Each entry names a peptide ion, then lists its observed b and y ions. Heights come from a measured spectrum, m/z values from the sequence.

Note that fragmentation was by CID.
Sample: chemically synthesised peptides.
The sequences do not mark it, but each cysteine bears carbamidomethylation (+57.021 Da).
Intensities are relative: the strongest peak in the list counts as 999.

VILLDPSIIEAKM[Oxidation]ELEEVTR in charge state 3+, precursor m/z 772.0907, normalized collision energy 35
252.642:2 [y4(2+)],276.167:5 [y2]
317.164:2 [y5(2+)],326.244:126 [b3]
375.235:5 [y3],438.227:3 [y7(2+)]
439.328:51 [b4],504.278:12 [y4]
554.355:69 [b5],575.792:6 [y9(2+)]
611.311:12 [y10(2+)],633.320:12 [y5]
646.895:2 [b12(2+)],651.408:9 [b6]
720.413:11 [b13(2+)],732.374:16 [y12(2+)]
746.404:7 [y6],784.934:5 [b14(2+)]
788.916:6 [y13(2+)],832.432:19 [y14(2+)]
841.476:8 [b15(2+)],851.524:6 [b8]
875.447:7 [y7],880.959:634 [y15(2+)]
905.997:9 [b16(2+)],938.472:999 [y16(2+)]
964.608:10 [b9],970.518:8 [b17(2+)]
1020.053:28 [b18(2+)],1022.482:14 [y8]
1070.577:5 [b19(2+)],1093.650:10 [b10]
1150.577:3 [y9],1164.688:2 [b11]
1221.614:3 [y10],1292.782:1 [b12]
1350.657:1 [y11],1463.741:2 [y12]
1568.860:1 [b14]

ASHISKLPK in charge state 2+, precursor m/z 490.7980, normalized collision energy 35
147.113:28 [y1],159.076:15 [b2]
205.113:3 [b4(2+)],243.176:8 [y4(2+)]
244.166:37 [y2],296.135:18 [b3]
312.677:41 [b6(2+)],343.234:5 [y6(2+)]
357.250:13 [y3],369.219:10 [b7(2+)]
409.219:34 [b4],411.763:999 [y7(2+)]
417.745:22 [b8(2+)],455.279:34 [y8(2+)]
496.251:6 [b5],572.377:43 [y5]
624.346:29 [b6],685.461:16 [y6]
737.430:35 [b7],822.520:32 [y7]
834.483:96 [b8]

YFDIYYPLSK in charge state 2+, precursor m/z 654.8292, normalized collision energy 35
234.145:17 [y2],304.176:4 [y5(2+)]
311.139:223 [b2],347.229:7 [y3]
426.166:449 [b3],442.250:9 [y7(2+)]
444.282:312 [y4],499.763:9 [y8(2+)]
539.250:315 [b4],573.297:17 [y9(2+)]
607.345:477 [y5],702.313:226 [b5]
770.408:999 [y6],865.377:166 [b6]
883.492:224 [y7],962.429:5 [b7]
998.519:964 [y8],1075.514:30 [b8]
1145.588:44 [y9],1162.546:41 [b9]